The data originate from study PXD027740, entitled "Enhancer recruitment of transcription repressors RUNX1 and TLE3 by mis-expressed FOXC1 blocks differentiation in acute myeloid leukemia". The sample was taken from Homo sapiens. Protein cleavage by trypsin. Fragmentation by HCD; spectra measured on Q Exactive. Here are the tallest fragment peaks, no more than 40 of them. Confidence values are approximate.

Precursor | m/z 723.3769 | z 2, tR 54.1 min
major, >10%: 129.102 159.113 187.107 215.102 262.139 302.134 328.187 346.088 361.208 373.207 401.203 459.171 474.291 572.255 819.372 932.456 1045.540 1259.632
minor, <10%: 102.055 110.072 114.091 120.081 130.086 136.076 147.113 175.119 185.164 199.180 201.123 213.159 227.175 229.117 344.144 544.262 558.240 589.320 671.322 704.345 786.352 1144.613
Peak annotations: b3+ (302.134), a2+ (159.113), b2+ (187.107), y8+ (932.456), internal LDDD (459.171), y9+ (1045.540), b4+ (401.203), y2+ (262.139), y7+ (819.372), a4+ (373.207), y1-H2O+ (129.102), internal VD (215.102), internal DDD (346.088), y3+ (361.208), y4+ (474.291), internal DVI (328.187), y11+ (1259.632), y6+ (704.345), y1+ (147.113), y5+ (589.320), internal LDD (344.144), internal VI-CO (185.164), internal VI (213.159), internal IL (227.175), internal LD-CO (201.123), internal LD (229.117), internal IL-CO (199.180), y10+ (1144.613), y1-NH3+ (130.086)
Possible peptides:
* SVDVILDDDLVDK (prob. 0.99)
Formula: C62H104N14O25; Monoisotopic mass: 1444.7297 Da; Explained intensity: 89%; Bonds covered: 11 of 12; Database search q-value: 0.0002; Source protein: DNA replication licensing factor MCM3 (MCM3, P25205); Residues: 216-228; Measured neutral mass: 1444.739 Da; Residues whose order the peaks leave open: S1-V2